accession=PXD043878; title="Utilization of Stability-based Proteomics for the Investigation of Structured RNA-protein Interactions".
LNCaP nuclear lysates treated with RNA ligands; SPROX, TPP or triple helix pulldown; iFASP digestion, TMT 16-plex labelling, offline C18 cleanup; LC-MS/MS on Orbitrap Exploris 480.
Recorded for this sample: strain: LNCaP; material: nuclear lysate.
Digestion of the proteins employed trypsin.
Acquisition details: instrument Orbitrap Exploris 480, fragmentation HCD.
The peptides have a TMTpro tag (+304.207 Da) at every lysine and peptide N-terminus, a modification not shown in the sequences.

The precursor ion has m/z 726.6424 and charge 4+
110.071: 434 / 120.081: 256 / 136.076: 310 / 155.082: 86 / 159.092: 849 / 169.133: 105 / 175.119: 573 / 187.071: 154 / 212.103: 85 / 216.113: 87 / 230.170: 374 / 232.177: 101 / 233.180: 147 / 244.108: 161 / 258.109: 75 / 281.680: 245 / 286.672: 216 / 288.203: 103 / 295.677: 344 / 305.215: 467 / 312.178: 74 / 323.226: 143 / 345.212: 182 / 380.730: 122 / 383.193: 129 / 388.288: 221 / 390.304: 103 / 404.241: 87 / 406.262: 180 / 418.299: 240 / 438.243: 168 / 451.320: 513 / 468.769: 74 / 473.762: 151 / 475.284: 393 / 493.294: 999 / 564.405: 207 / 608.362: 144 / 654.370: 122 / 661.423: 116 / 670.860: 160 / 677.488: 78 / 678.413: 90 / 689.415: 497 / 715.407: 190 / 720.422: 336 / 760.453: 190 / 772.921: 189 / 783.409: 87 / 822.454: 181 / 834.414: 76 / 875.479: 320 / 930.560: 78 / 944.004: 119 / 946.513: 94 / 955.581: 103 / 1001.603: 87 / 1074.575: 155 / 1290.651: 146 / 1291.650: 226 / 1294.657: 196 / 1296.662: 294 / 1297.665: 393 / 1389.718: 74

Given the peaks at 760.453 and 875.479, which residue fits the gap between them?
A residue mass of 115.027, that of aspartate (D), matches the observed gap of 115.026.

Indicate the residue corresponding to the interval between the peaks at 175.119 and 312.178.
Gap of 137.059 observed, consistent with residue mass 137.059 for histidine (H).

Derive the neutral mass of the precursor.
Evaluating 4 × (m/z − 1.00728) gives 2902.540 Da.

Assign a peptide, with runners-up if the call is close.
TSPVADAAGWVDVDKETLQHR
Estimated confidence: confident

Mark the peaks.
immonium H: 110.071
immonium W: 159.092
y1: 175.119
int(AD): 187.071
int(GW-CO): 216.113
int(GW): 244.108
int(ADA): 258.109
whole tag: 305.215
y2: 312.178
int(PVAD): 383.193
b1: 406.262
b2-H2O: 475.284
b2: 493.294
y7++: 608.362
y5: 654.370
a4: 661.423
b4: 689.415
y9++: 715.407
b5: 760.453
y10++: 772.921
y6: 783.409
y11++: 822.454
b6: 875.479
y13++: 944.004
b7: 946.513
b9: 1074.575

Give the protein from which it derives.
Sulfide:quinone oxidoreductase, mitochondrial (SQOR, Q9Y6N5), residues 306 to 326.

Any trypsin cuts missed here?
1 in total, after K15.

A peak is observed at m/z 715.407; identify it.
m/z 715.407 is y9++: the last 9 residues (VDKETLQHR), charge 2+.

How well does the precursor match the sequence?
The calculated m/z comes out at 726.6431, for an error of -1.0 ppm.